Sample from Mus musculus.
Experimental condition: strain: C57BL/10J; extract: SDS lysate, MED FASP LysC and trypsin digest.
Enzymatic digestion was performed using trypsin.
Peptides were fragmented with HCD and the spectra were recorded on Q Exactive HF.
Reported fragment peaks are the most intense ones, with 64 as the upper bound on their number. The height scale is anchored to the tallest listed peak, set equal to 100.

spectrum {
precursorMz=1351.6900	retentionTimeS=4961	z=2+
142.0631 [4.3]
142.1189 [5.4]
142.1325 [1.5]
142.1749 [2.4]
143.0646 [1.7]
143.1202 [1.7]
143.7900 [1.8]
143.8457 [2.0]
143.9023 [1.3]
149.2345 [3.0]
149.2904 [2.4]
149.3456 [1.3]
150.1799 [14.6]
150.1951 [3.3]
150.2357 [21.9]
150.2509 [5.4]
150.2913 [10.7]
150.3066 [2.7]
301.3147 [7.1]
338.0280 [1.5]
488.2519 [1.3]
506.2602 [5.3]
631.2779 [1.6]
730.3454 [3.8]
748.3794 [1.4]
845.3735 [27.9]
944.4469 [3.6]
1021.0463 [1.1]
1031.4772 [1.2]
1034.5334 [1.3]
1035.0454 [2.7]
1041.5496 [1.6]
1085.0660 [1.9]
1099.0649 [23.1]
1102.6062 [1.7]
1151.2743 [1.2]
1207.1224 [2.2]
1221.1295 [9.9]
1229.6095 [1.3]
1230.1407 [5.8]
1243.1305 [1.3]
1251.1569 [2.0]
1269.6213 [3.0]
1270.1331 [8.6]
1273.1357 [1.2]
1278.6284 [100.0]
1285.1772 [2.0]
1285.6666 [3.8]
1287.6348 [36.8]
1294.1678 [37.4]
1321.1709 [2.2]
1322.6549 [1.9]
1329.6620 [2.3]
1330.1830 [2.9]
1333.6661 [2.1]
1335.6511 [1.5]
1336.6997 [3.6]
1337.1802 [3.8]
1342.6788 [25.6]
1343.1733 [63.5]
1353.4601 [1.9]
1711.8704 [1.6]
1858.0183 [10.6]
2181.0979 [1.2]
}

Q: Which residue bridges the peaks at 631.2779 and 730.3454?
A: Here the gap is 99.0675, a match for valine (V) with its residue mass of 99.0684.

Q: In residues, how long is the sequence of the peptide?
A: Length: 24 residues.

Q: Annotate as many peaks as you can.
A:
m/z 506.26: y4+
m/z 748.38: y6+ +LE
m/z 1102.61: y9+ +LQL
m/z 1858.02: y16+
m/z 1207.12: y21++
m/z 1294.17: y23++ +SS
m/z 631.28: b6+
m/z 730.35: b7+ +V
m/z 845.37: b8+ +D
m/z 944.45: b9+ +V
m/z 1031.48: b10+ +S
m/z 1034.53: b19++
m/z 1099.06: b20++ +E
m/z 1221.13: b22++ +PF
m/z 1278.63: b23++ +D
m/z 488.25: y4-H2O+
m/z 1285.18: y23-H2O++
m/z 1285.67: y23-NH3++
m/z 1269.62: b23-H2O++
m/z 1270.13: b23-NH3++
m/z 1342.68: precursor-H2O++
m/z 1343.17: precursor-NH3++

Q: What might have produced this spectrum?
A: DSSGQRVDVSPTSQRLQLLEPFDK
Probability correct: 0.99

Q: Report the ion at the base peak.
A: The annotation at m/z 1278.6284 is b23++, which stands for the first 23 residues (DSSGQRVDVSPTSQRLQLLEPFD), charge 2+.